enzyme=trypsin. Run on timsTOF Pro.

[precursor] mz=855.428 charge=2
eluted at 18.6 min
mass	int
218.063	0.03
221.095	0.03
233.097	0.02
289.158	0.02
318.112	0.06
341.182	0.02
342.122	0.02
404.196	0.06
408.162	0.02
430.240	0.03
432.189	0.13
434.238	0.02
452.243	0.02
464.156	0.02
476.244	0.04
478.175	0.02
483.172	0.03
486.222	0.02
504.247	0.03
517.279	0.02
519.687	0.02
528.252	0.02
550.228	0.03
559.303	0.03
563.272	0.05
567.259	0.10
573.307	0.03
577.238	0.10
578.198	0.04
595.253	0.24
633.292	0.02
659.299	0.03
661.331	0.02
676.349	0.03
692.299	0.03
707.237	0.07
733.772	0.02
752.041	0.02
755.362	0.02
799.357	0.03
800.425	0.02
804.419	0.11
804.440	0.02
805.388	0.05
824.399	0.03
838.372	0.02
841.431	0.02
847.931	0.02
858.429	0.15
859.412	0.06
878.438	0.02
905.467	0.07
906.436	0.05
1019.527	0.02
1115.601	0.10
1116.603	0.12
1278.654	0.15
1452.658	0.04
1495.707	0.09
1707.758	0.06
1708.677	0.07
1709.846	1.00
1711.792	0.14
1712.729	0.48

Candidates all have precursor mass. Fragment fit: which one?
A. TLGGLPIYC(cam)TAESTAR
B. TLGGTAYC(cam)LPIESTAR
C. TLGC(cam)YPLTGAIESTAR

C, which is TLGC(cam)YPLTGAIESTAR. For the b and y ions, the match counts are 3 for A, 4 for B and 13 for C.

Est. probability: 0.99
Annotation: 404.196 = a4, 432.189 = b4, 434.238 = y4, 478.175 = internal-GC(cam)YP, 563.272 = y5, 567.259 = a5, 577.238 = b5-18, 595.253 = b5, 676.349 = y6, 692.299 = b6, 804.419 = y8, 805.388 = b7, 878.438 = a8, 905.467 = y9, 906.436 = b8, 1115.601 = y11, 1116.603 = y11+i, 1278.654 = y12, 1495.707 = y14, 1709.846 = precursor